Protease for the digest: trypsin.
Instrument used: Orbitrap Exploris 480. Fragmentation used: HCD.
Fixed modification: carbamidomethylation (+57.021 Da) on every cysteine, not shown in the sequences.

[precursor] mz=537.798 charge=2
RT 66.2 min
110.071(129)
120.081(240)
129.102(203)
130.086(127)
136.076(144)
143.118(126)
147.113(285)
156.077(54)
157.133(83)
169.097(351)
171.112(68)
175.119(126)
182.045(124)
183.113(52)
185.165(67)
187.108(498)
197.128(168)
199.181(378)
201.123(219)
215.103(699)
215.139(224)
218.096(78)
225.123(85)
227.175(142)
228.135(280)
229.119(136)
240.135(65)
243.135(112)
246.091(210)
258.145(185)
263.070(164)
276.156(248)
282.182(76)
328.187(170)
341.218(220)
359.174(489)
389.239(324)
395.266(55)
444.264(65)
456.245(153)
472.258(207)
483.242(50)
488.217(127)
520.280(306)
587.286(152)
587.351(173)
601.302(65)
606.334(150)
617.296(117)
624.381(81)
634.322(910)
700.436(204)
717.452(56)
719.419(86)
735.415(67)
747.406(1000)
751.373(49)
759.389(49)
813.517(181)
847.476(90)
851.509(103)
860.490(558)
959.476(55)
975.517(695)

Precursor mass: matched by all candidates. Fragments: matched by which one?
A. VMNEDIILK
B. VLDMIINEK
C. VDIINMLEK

Best fit: C
Tally of matched b and y ions: 2 for A, 5 for B and 10 for C.

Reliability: 0.99
Fragment ions: 129.10 (y1-H2O), 130.09 (y1-NH3), 147.11 (y1), 187.11 (a2), 199.18 (internal II-CO), 201.12 (internal DI-CO), 215.10 (b2), 215.14 (internal LE-CO), 218.10 (internal NM-CO), 225.12 (internal LE-H2O), 227.18 (internal II), 228.14 (internal IN), 229.12 (internal DI), 243.14 (internal LE), 246.09 (internal NM), 258.15 (y2-H2O), 276.16 (y2), 328.19 (b3), 341.22 (internal IIN), 359.17 (internal INM), 389.24 (y3), 456.25 (internal DIIN), 472.26 (internal IINM), 488.22 (internal NMLE), 520.28 (y4), 617.30 (y5-NH3), 634.32 (y5), 747.41 (y6), 860.49 (y7), 975.52 (y8)